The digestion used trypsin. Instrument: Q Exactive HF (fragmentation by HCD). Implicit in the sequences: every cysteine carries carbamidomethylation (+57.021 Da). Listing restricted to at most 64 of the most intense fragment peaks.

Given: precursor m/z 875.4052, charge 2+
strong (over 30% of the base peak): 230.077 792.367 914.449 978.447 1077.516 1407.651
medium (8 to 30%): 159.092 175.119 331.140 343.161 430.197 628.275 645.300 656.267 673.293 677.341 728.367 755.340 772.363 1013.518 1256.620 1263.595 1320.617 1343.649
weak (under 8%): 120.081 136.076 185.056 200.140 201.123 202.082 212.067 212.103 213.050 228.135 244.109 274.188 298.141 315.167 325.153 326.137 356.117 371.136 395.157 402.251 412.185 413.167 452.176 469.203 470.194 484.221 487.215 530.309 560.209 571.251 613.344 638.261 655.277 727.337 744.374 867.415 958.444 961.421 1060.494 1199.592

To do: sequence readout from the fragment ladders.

Precursor m/z 875.4052, charge 2+, neutral mass 1748.796 Da.

Beginning at water plus a proton (19.018), read the y ions from the C-terminus:
y1 175.119: +156.101 = R
y2 274.188: +99.069 = V
y4 530.309: +256.121 = a mass that would fit Q + Q
y5 677.341: +147.032 = M(+15.99)
y6 792.367: +115.026 = D
y7 978.447: +186.080 = W
y8 1077.516: +99.069 = V
y9 1263.595: +186.079 = W
y10 1320.617: +57.022 = G
y11 1407.651: +87.034 = S
Gap between the last y ion and the whole peptide (MH+): 342.15 = an unresolved gap

With a proton (1.007) as the starting point, the b ladder from the N-terminus reads:
b2 230.077: +229.070 = a gap (could be D + N, in either order)
b3 343.161: +113.084 = L/I
b4 430.197: +87.036 = S
b5 487.215: +57.018 = G
b6 673.293: +186.078 = W
b7 772.363: +99.070 = V
b8 958.444: +186.081 = W

Together the steps give [229.070]LSGWVWDM[+15.9949][256.121]VR, with each open stretch written as its mass. Each L may be isoleucine.

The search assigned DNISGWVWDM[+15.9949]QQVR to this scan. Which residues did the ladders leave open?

DN accounts for the 229.070 gap (calc. 229.070).
QQ accounts for the 256.121 gap (calc. 256.117).
Its calculated mass is 1748.794 Da, and the precursor gives 1748.796.

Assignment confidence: 0.99
Fragment matches: [(159.092, "immonium W"), (175.119, "y1"), (200.140, "NI-CO internal"), (201.123, "IS internal"), (202.082, "a2"), (212.067, "b2-H2O"), (213.050, "b2-NH3"), (228.135, "NI internal"), (230.077, "b2"), (244.109, "GW internal"), (274.188, "y2"), (315.167, "a3"), (325.153, "b3-H2O"), (326.137, "b3-NH3"), (331.140, "SGW internal"), (343.161, "b3"), (412.185, "b4-H2O"), (413.167, "b4-NH3"), (430.197, "b4"), (469.203, "b5-H2O"), (487.215, "b5"), (530.309, "y4"), (613.344, "y5-CH4SO"), (645.300, "a6"), (656.267, "b6-NH3"), (673.293, "b6"), (677.341, "y5"), (728.367, "y6-CH4SO"), (744.374, "a7"), (755.340, "b7-NH3"), (772.363, "b7"), (792.367, "y6"), (914.449, "y7-CH4SO"), (958.444, "b8"), (961.421, "y7-NH3"), (978.447, "y7"), (1013.518, "y8-CH4SO"), (1060.494, "y8-NH3"), (1077.516, "y8"), (1199.592, "y9-CH4SO"), (1256.620, "y10-CH4SO"), (1263.595, "y9"), (1320.617, "y10"), (1343.649, "y11-CH4SO"), (1407.651, "y11")]